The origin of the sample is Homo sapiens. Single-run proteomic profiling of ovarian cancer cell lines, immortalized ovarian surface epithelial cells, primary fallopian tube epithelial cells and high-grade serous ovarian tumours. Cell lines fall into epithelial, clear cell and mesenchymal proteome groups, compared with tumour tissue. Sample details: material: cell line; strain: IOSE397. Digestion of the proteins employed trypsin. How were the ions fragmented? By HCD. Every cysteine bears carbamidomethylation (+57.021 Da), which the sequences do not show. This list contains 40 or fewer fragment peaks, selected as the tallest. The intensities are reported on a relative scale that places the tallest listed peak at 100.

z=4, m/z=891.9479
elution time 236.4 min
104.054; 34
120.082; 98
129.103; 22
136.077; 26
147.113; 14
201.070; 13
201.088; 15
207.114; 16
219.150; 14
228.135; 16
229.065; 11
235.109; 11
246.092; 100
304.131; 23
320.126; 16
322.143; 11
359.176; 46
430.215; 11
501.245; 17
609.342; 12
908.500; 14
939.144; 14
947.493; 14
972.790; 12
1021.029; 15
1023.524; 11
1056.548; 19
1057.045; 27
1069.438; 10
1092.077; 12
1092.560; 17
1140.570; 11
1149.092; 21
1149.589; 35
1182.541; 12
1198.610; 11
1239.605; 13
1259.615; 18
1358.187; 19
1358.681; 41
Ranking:
  MNLASSFVN[Deamidated]GFVNAAFGQDKLLTDDGNKWLYK - probable
Modifications: deamidation on N9 | Chemical formula: C162H242N40O49S | From protein: 26S proteasome non-ATPase regulatory subunit 2 (PSMD2, Q13200) | Protein positions: 370-401
Assignments: 246.092 = b2, 120.082 = imm(F), 359.176 = b3, 1358.681 = y24 2+ 13C, 1149.589 = y20 2+ 13C, 104.054 = imm(M), 1057.045 = y18 2+ 13C, 136.077 = imm(Y), 304.131 = int(SSF-H2O), 129.103 = y1-H2O, 1149.092 = y20 2+, 1056.548 = y18 2+, 1358.187 = y24 2+, 320.126 = int(N[Deamidated]GF), 228.135 = int(NL), 207.114 = int(SF-CO), 1021.029 = y17 2+, 908.500 = y7, 947.493 = y16 2+, 147.113 = y1, 1239.605 = y10, 609.342 = y4, 235.109 = int(SF), 322.143 = int(SSF), 1140.570 = y20-NH3 2+, 229.065 = b2-NH3, 1023.524 = y8, 430.215 = b4